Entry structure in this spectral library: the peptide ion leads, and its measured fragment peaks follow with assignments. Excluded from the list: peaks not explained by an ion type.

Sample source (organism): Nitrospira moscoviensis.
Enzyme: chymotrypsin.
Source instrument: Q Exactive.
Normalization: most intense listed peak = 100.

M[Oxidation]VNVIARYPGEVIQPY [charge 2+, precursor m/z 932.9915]
136.076 : 14 Y immonium; 182.082 : 19 y1; 183.113 : 5 b2-CH4SO; 219.116 : 13 a2; 247.111 : 12 b2; 279.135 : 100 y2; 284.125 : 7 int PGE; 297.158 : 4 b3-CH4SO; 361.154 : 9 b3; 383.194 : 6 int PGEV
389.184 : 12 y3-H2O; 396.225 : 4 b4-CH4SO; 460.224 : 10 b4; 623.822 : 5 b11 2+; 787.408 : 4 y7-H2O; 963.508 : 5 b8; 1047.522 : 4 y9-H2O; 1246.632 : 8 b11; 1281.697 : 3 b12-CH4SO; 1345.680 : 6 b12
1394.773 : 6 b13-CH4SO; 1395.788 : 6 b13-CH4SO iso1; 1522.843 : 14 b14-CH4SO; 1586.836 : 7 b14
Confidence: firm

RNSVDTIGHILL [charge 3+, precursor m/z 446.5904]
110.072 : 100 H immonium; 112.088 : 6 R-NH3 immonium; 132.102 : 37 y1; 245.187 : 9 y2; 271.153 : 12 b2; 308.173 : 51 int IGH; 330.188 : 16 a3; 340.174 : 9 b3-H2O; 358.185 : 38 b3; 421.258 : 18 int IGHI
429.256 : 10 a4; 457.253 : 14 b4; 481.745 : 7 b9-H2O 2+; 490.752 : 13 b9 2+; 572.280 : 40 b5; 655.320 : 9 b6-H2O; 673.336 : 16 b6; 825.422 : 12 b8-H2O; 843.438 : 18 b8
Confidence: firm

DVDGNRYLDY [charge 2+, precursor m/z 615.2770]
86.097 : 29 L/I immonium; 88.040 : 5 a1; 112.087 : 2 R-NH3 immonium; 136.076 : 30 Y immonium; 182.082 : 31 y1; 187.108 : 100 a2; 201.124 : 3 int LD-CO; 215.103 : 14 b2; 229.119 : 3 int LD; 279.098 : 3 y2-H2O
297.109 : 10 y2; 328.172 : 2 int GNR; 443.199 : 3 int DGNR; 657.296 : 5 b6; 792.365 : 3 a7; 820.358 : 3 b7; 900.422 : 9 y7; 905.450 : 6 a8; 933.439 : 3 b8; 1015.449 : 14 y8
1048.474 : 4 b9
Confidence: firm

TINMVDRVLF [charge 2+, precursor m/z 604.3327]
86.097 : 78 L/I immonium; 87.056 : 5 N immonium; 104.053 : 4 M immonium; 120.081 : 17 F immonium; 166.086 : 9 y1; 185.165 : 14 int VL-CO; 187.144 : 100 a2; 197.128 : 3 b2-H2O; 200.140 : 5 int IN-CO; 213.160 : 4 int VL
215.139 : 18 b2; 218.097 : 5 int NM-CO; 228.135 : 4 int IN; 246.091 : 4 int NM; 329.183 : 13 b3; 534.342 : 7 y4; 649.368 : 8 y5; 748.437 : 13 y6; 830.422 : 5 b7; 879.474 : 8 y7
976.491 : 4 y8-NH3; 993.519 : 24 y8
Confidence: firm